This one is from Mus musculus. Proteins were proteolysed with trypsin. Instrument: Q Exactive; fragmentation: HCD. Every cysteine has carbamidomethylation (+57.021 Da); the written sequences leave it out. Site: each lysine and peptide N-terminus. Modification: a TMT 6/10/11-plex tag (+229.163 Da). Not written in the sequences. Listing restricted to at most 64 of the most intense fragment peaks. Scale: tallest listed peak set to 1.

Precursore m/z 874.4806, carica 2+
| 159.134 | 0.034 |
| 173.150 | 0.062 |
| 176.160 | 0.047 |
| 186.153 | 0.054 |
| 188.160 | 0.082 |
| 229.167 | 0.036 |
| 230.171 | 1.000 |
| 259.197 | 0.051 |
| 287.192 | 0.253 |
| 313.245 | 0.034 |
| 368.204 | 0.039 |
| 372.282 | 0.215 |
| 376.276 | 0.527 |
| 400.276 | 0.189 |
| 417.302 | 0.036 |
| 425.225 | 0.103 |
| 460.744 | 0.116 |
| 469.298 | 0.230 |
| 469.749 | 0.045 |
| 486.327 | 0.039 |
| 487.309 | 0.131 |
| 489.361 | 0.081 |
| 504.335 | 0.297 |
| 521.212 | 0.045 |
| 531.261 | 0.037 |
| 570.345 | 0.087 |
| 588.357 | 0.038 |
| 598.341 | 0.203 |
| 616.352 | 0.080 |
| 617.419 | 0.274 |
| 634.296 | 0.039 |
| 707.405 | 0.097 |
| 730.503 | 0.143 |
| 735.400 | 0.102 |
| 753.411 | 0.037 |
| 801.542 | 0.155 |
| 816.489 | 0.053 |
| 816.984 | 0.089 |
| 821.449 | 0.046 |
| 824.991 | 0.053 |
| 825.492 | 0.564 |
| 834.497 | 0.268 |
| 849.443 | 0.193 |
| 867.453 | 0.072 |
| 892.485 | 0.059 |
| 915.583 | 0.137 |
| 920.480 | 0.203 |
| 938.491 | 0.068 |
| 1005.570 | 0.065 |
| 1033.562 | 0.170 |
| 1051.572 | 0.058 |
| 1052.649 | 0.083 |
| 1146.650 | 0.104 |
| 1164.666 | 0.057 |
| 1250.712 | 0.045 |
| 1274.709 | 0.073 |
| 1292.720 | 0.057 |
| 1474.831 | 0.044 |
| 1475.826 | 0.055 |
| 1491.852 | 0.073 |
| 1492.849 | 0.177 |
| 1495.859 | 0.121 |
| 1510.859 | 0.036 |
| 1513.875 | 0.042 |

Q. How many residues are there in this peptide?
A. It contains 11 residues.

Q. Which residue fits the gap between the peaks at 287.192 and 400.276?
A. For a gap of 113.084, the match is leucine or isoleucine (L/I), with residue mass 113.084.

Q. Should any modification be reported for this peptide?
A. Yes. Modification(s): phosphorylation on S3.

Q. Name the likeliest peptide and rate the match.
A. GLS(ph)EHNALLQK
Probability: 99%
Competing matches: nothing close

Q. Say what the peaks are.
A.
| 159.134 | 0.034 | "none"
| 173.150 | 0.062 | "none"
| 176.160 | 0.047 | "none"
| 186.153 | 0.054 | "none"
| 188.160 | 0.082 | "none"
| 229.167 | 0.036 | "none"
| 230.171 | 1.000 | "tag ion"
| 259.197 | 0.051 | "a1+"
| 287.192 | 0.253 | "b1+"
| 313.245 | 0.034 | "none"
| 368.204 | 0.039 | "b5-H3PO4++"
| 372.282 | 0.215 | "a2+"
| 376.276 | 0.527 | "y1+"
| 400.276 | 0.189 | "b2+"
| 417.302 | 0.036 | "none"
| 425.225 | 0.103 | "b6-H3PO4++"
| 460.744 | 0.116 | "b7-H3PO4++"
| 469.298 | 0.230 | "b3-H3PO4+"
| 469.749 | 0.045 | "none"
| 486.327 | 0.039 | "y2-H2O+"
| 487.309 | 0.131 | "y2-NH3+"
| 489.361 | 0.081 | "none"
| 504.335 | 0.297 | "y2+"
| 521.212 | 0.045 | "none"
| 531.261 | 0.037 | "none"
| 570.345 | 0.087 | "none"
| 588.357 | 0.038 | "none"
| 598.341 | 0.203 | "b4-H3PO4+"
| 616.352 | 0.080 | "none"
| 617.419 | 0.274 | "y3+"
| 634.296 | 0.039 | "none"
| 707.405 | 0.097 | "none"
| 730.503 | 0.143 | "y4+"
| 735.400 | 0.102 | "b5-H3PO4+"
| 753.411 | 0.037 | "none"
| 801.542 | 0.155 | "y5+"
| 816.489 | 0.053 | "none"
| 816.984 | 0.089 | "none"
| 821.449 | 0.046 | "none"
| 824.991 | 0.053 | "none"
| 825.492 | 0.564 | "precursor-H3PO4++"
| 834.497 | 0.268 | "none"
| 849.443 | 0.193 | "b6-H3PO4+"
| 867.453 | 0.072 | "none"
| 892.485 | 0.059 | "none"
| 915.583 | 0.137 | "y6+"
| 920.480 | 0.203 | "b7-H3PO4+"
| 938.491 | 0.068 | "none"
| 1005.570 | 0.065 | "none"
| 1033.562 | 0.170 | "b8-H3PO4+"
| 1051.572 | 0.058 | "none"
| 1052.649 | 0.083 | "y7+"
| 1146.650 | 0.104 | "b9-H3PO4+"
| 1164.666 | 0.057 | "y8-NH3+"
| 1250.712 | 0.045 | "y9-H3PO4+"
| 1274.709 | 0.073 | "b10-H3PO4+"
| 1292.720 | 0.057 | "none"
| 1474.831 | 0.044 | "none"
| 1475.826 | 0.055 | "none"
| 1491.852 | 0.073 | "none"
| 1492.849 | 0.177 | "none"
| 1495.859 | 0.121 | "none"
| 1510.859 | 0.036 | "none"
| 1513.875 | 0.042 | "none"

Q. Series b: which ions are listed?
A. b1 and b2.

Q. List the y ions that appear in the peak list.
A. y1, y2, y3, y4, y5, y6 and y7.

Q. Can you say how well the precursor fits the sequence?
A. The deviation from the calculated m/z of 874.4790 is +1.8 ppm.